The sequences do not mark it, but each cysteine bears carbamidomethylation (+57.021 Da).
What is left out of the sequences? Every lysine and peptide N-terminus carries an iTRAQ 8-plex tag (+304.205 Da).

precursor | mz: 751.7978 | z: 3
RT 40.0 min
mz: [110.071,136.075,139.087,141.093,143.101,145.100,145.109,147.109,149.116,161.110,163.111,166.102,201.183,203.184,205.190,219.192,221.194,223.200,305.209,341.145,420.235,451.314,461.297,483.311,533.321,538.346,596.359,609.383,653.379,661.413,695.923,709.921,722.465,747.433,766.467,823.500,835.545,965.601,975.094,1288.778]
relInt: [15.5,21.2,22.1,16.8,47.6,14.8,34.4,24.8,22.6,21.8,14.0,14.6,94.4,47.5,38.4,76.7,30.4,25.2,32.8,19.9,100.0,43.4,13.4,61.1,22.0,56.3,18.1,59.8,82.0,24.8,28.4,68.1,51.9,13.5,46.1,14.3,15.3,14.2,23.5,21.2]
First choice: DLKPENLLLASK
Estimated probability: 99%
Lower-ranked matches: none
Mods: only the fixed ones
Chemical formula: C81[13C]21H177N24[15N]3O28
Precursor error: -6.9 ppm
Precursor neutral mass: 2252.372 Da
Marked peaks: 451.314: y1, 538.346: y2, 609.383: y3, 722.465: y4, 835.545: y5, 1288.778: y9, 420.235: b1, 533.321: b2, 483.311: b3++, 596.359: b5++, 653.379: b6++, 709.921: b7++, 766.467: b8++, 341.145: PEN internal, 305.209: cleaved tag

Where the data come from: The digest was prepared with trypsin. The mass spectrometer was Q Exactive.